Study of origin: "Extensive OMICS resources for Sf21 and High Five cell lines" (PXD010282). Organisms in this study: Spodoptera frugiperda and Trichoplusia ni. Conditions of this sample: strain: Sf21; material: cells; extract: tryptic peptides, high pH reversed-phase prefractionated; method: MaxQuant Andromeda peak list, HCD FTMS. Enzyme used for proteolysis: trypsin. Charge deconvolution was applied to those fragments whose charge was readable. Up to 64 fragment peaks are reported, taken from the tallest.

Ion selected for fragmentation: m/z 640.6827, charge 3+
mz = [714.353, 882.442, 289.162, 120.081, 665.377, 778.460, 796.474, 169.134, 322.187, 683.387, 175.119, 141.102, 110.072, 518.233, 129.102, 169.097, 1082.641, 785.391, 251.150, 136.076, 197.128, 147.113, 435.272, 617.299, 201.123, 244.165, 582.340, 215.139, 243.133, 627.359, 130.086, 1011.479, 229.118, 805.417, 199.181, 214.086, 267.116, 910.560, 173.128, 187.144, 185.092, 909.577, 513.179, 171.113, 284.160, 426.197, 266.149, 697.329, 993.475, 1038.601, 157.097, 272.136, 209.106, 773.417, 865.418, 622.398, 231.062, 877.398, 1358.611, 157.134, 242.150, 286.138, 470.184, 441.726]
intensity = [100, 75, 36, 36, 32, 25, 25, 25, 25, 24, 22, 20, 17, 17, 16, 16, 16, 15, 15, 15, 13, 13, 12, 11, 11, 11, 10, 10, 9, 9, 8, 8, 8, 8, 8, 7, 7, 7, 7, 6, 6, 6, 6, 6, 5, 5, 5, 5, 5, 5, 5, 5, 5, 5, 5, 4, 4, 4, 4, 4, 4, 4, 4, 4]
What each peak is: 175.119 y1, 289.162 y2, 518.233 y4, 617.299 y5, 714.353 y6, 785.391 y7, 882.442 y8, 441.726 y8²⁺, 1011.479 y9, 251.150 b2, 322.187 b3, 435.272 b4, 582.340 b5, 683.387 b6, 796.474 b7, 1038.601 b9, 272.136 y2-NH3, 697.329 y6-NH3, 865.418 y8-NH3, 993.475 y9-H2O, 665.377 b6-H2O, 778.460 b7-H2O, 141.102 internal PA-CO, 169.097 internal PA, 169.134 internal PV-CO, 187.144 internal TI-CO, 197.128 internal PV, 215.139 internal TI, 243.133 internal IE, 266.149 internal PAP, 426.197 internal PVND, 110.072 immonium H, 120.081 immonium F
Ranking: {"IHALFTIIEPAPVNDNR": "near certain"}
Elemental formula: C87H138N24O25
Theoretical neutral mass: 1919.0265 Da
Intensity explained: 74%
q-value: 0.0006
Observed mass: 1919.026 Da
Residues the ladder does not order: I1-H2, N14-D15